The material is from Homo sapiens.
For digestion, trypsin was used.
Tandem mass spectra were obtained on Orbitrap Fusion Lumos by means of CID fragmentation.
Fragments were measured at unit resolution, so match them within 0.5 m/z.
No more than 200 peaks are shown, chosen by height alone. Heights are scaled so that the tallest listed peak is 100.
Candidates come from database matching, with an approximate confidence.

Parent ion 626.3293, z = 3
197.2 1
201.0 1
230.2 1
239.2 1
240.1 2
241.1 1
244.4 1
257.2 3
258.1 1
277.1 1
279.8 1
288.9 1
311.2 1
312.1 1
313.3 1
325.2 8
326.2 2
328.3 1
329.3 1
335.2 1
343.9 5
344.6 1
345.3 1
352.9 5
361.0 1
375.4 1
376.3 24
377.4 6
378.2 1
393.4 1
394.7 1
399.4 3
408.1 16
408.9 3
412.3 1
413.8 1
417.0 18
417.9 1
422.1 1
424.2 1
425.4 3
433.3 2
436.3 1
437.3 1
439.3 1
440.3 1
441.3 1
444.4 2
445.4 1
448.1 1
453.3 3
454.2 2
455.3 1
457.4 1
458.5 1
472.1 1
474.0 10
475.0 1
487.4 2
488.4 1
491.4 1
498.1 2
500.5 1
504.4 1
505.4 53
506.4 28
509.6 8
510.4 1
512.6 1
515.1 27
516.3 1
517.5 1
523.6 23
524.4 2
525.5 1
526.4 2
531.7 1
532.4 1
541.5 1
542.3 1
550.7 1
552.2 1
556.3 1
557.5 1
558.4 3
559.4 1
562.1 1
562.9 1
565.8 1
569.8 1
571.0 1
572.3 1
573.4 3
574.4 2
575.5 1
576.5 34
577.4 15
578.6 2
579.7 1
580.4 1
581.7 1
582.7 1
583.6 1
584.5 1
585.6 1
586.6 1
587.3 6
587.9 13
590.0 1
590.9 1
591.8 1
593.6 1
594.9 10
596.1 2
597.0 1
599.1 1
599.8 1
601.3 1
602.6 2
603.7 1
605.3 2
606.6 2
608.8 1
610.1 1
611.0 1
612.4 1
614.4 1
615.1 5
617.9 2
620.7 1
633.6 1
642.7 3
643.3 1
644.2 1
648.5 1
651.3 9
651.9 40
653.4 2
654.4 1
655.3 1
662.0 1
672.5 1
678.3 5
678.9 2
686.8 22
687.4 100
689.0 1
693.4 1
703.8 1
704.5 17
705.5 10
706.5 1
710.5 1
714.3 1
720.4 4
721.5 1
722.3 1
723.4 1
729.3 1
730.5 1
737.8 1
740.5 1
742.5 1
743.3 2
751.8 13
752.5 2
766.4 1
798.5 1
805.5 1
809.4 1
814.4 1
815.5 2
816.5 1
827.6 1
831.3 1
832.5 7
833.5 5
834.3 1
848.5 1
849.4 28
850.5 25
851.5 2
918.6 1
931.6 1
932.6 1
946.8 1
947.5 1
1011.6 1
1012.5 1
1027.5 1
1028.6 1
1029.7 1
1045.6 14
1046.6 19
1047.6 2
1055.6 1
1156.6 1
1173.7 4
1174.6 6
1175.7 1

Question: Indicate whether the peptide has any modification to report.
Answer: Yes. Modification entry: a TMT 6/10/11-plex tag on the N-terminus, oxidation on M4 and a TMT 6/10/11-plex tag on K12.

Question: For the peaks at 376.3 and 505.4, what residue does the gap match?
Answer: For a gap of 129.1, the match is glutamate (E), with residue mass 129.0.

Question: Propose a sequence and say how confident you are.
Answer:
#1 [TMT6plex]-DVEM[Oxidation]EPVQQAEK[TMT6plex], probability 99%

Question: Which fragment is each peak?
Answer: 352.9 (y4²⁺), 376.3 (y1), 377.4 (y1+i), 417.0 (y5²⁺), 474.0 (b6²⁺), 487.4 (y2-H2O), 488.4 (y2-H2O+i), 505.4 (y2), 515.1 (y7²⁺), 523.6 (b7²⁺), 558.4 (y3-H2O), 559.4 (y3-H2O+i), 573.4 (b3), 576.5 (y3), 577.4 (y3+i), 587.3 (b8²⁺), 651.3 (b9²⁺), 686.8 (b10²⁺), 704.5 (y4), 705.5 (y4+i), 720.4 (b4), 721.5 (b4+i), 751.8 (b11²⁺), 815.5 (y5-NH3), 816.5 (y5-NH3+i), 832.5 (y5), 833.5 (y5+i), 849.4 (b5), 1045.6 (b7), 1173.7 (b8)